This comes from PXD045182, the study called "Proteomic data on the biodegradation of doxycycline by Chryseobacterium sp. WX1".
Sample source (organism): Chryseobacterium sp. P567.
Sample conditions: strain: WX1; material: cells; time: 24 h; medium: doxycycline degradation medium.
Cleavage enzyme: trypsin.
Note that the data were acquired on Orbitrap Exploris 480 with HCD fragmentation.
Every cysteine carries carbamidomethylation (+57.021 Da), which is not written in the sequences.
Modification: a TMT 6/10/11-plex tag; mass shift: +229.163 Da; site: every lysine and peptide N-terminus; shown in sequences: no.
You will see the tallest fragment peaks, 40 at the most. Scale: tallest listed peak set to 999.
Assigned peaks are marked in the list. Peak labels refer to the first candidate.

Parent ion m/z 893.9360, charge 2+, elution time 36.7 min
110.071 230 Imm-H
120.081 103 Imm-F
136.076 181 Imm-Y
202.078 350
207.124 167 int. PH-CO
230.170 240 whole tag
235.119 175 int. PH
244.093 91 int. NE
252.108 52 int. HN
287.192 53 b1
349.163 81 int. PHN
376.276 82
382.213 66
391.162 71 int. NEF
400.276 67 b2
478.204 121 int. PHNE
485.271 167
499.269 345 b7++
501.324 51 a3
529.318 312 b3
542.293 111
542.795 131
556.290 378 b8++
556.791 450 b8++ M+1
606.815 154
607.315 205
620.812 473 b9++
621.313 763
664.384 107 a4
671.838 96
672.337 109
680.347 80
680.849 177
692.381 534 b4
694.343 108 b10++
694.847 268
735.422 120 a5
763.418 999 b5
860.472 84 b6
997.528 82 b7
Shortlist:
1. GIEYAPHNEFYAF, very strong, 99%
PTMs: only the fixed ones
Calculated monoisotopic mass: 1785.8565 Da
Error: +0.5 ppm
Share of listed intensity explained: 67%
Cleavages seen: 10 of 12
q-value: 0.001
From protein: RNA ligase (ATP) (CRDW_34240, A0ABM8KAG8)
Location: 125-137